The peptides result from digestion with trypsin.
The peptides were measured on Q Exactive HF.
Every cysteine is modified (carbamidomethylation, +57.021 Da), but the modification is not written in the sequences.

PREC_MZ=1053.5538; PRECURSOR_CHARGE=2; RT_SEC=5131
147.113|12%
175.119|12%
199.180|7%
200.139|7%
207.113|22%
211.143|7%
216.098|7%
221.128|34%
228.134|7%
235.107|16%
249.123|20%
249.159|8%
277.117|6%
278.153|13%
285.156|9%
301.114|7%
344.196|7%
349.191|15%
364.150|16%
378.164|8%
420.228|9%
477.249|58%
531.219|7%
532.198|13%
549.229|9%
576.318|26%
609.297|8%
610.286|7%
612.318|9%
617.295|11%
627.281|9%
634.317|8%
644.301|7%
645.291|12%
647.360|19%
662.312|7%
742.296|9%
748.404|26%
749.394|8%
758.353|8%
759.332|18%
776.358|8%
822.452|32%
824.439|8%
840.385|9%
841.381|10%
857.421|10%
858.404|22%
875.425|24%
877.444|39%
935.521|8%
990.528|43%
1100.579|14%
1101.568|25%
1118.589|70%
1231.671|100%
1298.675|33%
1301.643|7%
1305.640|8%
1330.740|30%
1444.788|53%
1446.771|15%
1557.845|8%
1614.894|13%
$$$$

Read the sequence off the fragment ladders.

The neutral mass is 2105.093 Da for the 2+ precursor at m/z 1053.5538.

Beginning at water plus a proton (19.018), read the y ions from the C-terminus:
y1 147.113: +128.095 = K
y2 278.153: +131.040 = M
y3 349.191: +71.038 = A
y4 420.228: +71.037 = A
y5 477.249: +57.021 = G
y6 576.318: +99.069 = V
y7 647.360: +71.042 = A
y8 748.404: +101.044 = T
y9 877.444: +129.040 = E
y10 990.528: +113.084 = L/I
y11 1118.589: +128.061 = Q
y12 1231.671: +113.082 = L/I
y13 1330.740: +99.069 = V
y14 1444.788: +114.048 = N
y16 1614.894: +170.106 = possibly A + V, or G + L/I
Delta mass, final y ion to intact peptide (MH+): 491.21 = an unread stretch

b ladder from the N-terminus, baseline proton = 1.007:
b2 249.123: +248.116 = possibly F + T
b3 378.164: +129.041 = E
b5 549.229: +171.065 = possibly G + N
b6 662.312: +113.083 = L/I
b7 776.358: +114.046 = N
b8 875.425: +99.067 = V

Across the two ladders, b 378.164 to the complement of y 1614.894: 114.05 = N
Across the two ladders, b 549.229 to the complement of y 1614.894: 57.02 = G

Result: [248.116]ENGLNVLQLETAVGAAMK, incomplete where a mass is shown. I and L are not distinguished.

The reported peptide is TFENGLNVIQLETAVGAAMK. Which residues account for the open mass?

TF accounts for the 248.116 gap (calc. 248.116).
Calculated mass 2105.083 Da; observed 2105.093 Da.

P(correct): 0.99
Peak labels: 147.113 [y1], 278.153 [y2], 349.191 [y3], 420.228 [y4], 477.249 [y5], 576.318 [y6], 647.360 [y7], 748.404 [y8], 877.444 [y9], 990.528 [y10], 1118.589 [y11], 1231.671 [y12], 1330.740 [y13], 1444.788 [y14], 1614.894 [y16], 249.123 [b2], 378.164 [b3], 549.229 [b5], 662.312 [b6], 776.358 [b7], 875.425 [b8], 1100.579 [y11-H2O], 1101.568 [y11-NH3], 531.219 [b5-H2O], 532.198 [b5-NH3], 644.301 [b6-H2O], 645.291 [b6-NH3], 758.353 [b7-H2O], 759.332 [b7-NH3], 857.421 [b8-H2O], 858.404 [b8-NH3], 221.128 [a2], 634.317 [a6], 200.139 [int(LN-CO)], 228.134 [int(LN)], 277.117 [int(FE)], 285.156 [int(NGL)], 301.114 [int(ENG)]